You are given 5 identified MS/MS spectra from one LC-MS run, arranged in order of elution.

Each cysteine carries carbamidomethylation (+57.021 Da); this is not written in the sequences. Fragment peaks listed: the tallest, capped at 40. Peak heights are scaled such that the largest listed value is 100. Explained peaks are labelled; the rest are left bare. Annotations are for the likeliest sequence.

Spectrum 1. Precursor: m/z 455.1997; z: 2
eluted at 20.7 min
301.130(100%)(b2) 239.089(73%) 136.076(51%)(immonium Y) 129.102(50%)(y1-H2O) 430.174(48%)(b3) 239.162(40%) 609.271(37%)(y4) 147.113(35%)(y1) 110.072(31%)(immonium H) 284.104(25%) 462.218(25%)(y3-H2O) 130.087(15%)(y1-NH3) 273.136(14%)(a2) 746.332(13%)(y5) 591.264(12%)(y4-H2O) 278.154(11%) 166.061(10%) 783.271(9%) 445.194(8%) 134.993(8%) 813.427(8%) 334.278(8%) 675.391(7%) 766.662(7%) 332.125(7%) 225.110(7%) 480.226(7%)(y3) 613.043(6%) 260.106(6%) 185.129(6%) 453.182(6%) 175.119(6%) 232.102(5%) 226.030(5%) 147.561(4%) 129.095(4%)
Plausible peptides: {"YHEWM[+15.9949]K": "98%"}
Chemical formula: C42H56N10O11S; Bond coverage: 4 of 5; Source protein: Alpha/beta-tubulin-N-acetyltransferase 9 (NAT9, Q9BTE0); Neutral mass: 908.385 Da

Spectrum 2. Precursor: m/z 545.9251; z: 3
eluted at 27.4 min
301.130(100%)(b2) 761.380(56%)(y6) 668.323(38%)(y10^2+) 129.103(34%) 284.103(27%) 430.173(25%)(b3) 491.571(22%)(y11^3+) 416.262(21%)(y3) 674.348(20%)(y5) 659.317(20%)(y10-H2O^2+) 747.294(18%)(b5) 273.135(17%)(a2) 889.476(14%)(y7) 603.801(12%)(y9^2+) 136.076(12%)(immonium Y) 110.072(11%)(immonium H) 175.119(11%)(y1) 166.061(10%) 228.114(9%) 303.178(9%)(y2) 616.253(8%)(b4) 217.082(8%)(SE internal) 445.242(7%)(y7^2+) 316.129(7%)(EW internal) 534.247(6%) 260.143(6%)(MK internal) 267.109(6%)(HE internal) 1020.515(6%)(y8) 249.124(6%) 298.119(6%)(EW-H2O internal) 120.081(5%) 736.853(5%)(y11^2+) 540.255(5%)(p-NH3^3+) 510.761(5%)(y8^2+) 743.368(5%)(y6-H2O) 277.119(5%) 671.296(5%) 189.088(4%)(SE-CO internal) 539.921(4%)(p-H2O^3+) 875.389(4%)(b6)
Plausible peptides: {"YHEWMKSEELQR": "99%"}
Chemical formula: C72H106N20O22S; Bond coverage: 10 of 11; Source protein: Alpha/beta-tubulin-N-acetyltransferase 9 (NAT9, Q9BTE0); Neutral mass: 1634.753 Da

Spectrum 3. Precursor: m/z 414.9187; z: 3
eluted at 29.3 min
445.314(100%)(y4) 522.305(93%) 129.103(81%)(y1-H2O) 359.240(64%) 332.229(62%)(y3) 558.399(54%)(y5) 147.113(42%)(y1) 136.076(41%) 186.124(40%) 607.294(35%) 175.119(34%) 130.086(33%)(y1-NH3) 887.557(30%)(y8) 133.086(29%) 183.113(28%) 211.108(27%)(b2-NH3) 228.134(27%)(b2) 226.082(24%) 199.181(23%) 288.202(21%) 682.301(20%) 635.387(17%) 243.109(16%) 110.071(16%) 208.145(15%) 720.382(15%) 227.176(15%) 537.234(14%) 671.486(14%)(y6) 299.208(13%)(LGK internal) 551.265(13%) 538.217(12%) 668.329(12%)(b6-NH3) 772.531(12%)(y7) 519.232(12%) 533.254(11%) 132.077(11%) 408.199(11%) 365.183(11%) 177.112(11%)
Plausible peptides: {"LNQN[+0.9840]TLLLGKK": "95%"}
Chemical formula: C55H99N15O17; Bond coverage: 8 of 10; Source protein: Alpha/beta-tubulin-N-acetyltransferase 9 (NAT9, Q9BTE0); Neutral mass: 1241.734 Da

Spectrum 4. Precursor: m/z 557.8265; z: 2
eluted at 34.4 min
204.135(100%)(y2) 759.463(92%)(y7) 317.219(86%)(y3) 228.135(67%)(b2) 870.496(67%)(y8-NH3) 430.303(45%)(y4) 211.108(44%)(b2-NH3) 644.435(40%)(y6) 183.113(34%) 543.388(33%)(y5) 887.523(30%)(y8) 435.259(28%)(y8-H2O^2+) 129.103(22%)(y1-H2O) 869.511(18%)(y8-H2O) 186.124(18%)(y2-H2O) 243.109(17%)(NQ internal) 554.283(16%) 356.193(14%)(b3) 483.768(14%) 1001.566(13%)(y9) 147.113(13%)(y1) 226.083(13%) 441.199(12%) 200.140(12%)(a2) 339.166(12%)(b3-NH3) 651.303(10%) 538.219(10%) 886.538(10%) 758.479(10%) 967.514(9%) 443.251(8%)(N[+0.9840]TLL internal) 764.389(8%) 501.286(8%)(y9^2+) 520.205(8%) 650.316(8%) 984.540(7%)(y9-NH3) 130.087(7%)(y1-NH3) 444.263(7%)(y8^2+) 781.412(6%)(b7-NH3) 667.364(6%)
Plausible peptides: {"LNQN[+0.9840]TLLLGK": "99%"}
Chemical formula: C49H87N13O16; Bond coverage: 9 of 9; Source protein: Alpha/beta-tubulin-N-acetyltransferase 9 (NAT9, Q9BTE0); Neutral mass: 1113.638 Da

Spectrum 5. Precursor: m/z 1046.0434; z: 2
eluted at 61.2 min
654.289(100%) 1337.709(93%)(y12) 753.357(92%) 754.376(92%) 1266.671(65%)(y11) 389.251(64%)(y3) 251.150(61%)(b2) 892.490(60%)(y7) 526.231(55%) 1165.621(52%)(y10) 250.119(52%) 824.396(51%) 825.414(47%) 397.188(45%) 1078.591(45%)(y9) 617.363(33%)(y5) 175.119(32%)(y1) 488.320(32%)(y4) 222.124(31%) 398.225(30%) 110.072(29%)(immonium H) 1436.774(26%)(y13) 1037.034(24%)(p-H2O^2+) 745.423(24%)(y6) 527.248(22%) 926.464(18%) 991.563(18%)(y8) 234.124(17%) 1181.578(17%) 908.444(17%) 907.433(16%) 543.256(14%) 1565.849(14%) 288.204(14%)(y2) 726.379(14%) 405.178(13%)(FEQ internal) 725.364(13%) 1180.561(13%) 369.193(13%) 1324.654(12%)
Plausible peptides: {"LHFEQVATSSVFQEVTLR": "99%"}
Chemical formula: C94H147N25O29; Bond coverage: 14 of 17; Source protein: Alpha/beta-tubulin-N-acetyltransferase 9 (NAT9, Q9BTE0); Neutral mass: 2090.072 Da

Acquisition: Species sampled: Homo sapiens. enzyme=trypsin. Precursors were fragmented using HCD.